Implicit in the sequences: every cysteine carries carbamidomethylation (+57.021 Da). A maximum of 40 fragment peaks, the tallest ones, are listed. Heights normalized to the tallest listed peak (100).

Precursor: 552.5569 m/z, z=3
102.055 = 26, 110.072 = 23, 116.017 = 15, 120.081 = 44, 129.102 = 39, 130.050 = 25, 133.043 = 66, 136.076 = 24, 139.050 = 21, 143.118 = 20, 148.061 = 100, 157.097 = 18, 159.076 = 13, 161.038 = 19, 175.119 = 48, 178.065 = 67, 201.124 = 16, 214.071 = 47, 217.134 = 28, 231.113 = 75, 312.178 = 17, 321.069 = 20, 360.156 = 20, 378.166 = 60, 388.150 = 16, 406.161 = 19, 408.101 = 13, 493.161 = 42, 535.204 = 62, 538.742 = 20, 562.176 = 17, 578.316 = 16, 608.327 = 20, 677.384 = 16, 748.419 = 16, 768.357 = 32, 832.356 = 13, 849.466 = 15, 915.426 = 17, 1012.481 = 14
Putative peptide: CCSATPFCNM(ox)VHR [99%]
Elemental formula: C65H102N22O21S4 | Precursor error: +1.0 ppm | Share of listed intensity explained: 30% | Cleavages seen: 6 of 12 | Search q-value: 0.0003 | Precursor neutral mass: 1654.649 Da | Order not fixed by the main ion series: A4-T5, P6-F7, C8-V11
Explained peaks:
102.055 = 26 = ?, 110.072 = 23 = immonium H, 116.017 = 15 = ?, 120.081 = 44 = immonium F, 129.102 = 39 = ?, 130.050 = 25 = ?, 133.043 = 66 = a1, 136.076 = 24 = ?, 139.050 = 21 = ?, 143.118 = 20 = ?, 148.061 = 100 = ?, 157.097 = 18 = ?, 159.076 = 13 = ?, 161.038 = 19 = ?, 175.119 = 48 = y1, 178.065 = 67 = ?, 201.124 = 16 = ?, 214.071 = 47 = ?, 217.134 = 28 = ?, 231.113 = 75 = ?, 312.178 = 17 = y2, 321.069 = 20 = b2, 360.156 = 20 = ?, 378.166 = 60 = ?, 388.150 = 16 = ?, 406.161 = 19 = ?, 408.101 = 13 = b3, 493.161 = 42 = ?, 535.204 = 62 = ?, 538.742 = 20 = y8++, 562.176 = 17 = b5-H2O, 578.316 = 16 = ?, 608.327 = 20 = y5-CH4SO, 677.384 = 16 = ?, 748.419 = 16 = ?, 768.357 = 32 = y6-CH4SO, 832.356 = 13 = y6, 849.466 = 15 = ?, 915.426 = 17 = y7-CH4SO, 1012.481 = 14 = y8-CH4SO

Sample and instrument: Derived from Rattus norvegicus. Conditions of this sample: method: nanoLC-MS/MS, data-dependent acquisition, label-free. enzyme=trypsin.